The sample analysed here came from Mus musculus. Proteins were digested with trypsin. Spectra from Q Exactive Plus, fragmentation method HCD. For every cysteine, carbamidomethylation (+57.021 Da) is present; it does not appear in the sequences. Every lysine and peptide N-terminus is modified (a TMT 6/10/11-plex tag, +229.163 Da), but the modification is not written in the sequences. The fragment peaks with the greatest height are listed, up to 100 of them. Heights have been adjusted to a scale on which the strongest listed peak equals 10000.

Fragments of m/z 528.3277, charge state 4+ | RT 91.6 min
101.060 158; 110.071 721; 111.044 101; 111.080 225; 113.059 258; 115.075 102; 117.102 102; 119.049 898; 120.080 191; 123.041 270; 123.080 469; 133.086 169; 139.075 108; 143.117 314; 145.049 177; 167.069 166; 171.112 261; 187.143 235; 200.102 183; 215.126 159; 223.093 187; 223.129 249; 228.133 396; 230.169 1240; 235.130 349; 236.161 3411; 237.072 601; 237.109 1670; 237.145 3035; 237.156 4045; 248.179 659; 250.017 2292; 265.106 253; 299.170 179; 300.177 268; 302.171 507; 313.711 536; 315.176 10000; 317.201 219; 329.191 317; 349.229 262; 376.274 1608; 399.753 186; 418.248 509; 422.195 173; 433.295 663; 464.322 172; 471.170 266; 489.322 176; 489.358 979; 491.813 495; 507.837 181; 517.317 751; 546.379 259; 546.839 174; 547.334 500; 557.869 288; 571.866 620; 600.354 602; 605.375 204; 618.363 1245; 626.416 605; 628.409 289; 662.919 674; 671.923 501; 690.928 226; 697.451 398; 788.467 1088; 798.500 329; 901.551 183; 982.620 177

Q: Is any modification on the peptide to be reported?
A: None.

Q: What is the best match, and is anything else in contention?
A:
* STVTIGLVQALTAHLK | 0.99

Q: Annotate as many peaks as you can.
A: Imm-H 110.071, intact tag 230.169, int(VQA) 299.170, int(TVT) 302.171, y3^2 313.711, b1 317.201, y4^2 349.229, y1 376.274, y5^2 399.753, b2 418.248, a3 489.322, y2 489.358, y7^2 491.813, b3 517.317, y8-H2O^2 546.839, y8-NH3^2 547.334, b4-H2O 600.354, y9^2 605.375, b4 618.363, y3 626.416, y4 697.451, b6 788.467, y5 798.500, b7 901.551, y7 982.620

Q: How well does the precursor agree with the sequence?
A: We calculate m/z 528.3305, so the error is -5.2 ppm.

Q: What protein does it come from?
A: Monofunctional C1-tetrahydrofolate synthase, mitochondrial (Mthfd1l, Q3V3R1), residues 429 to 444.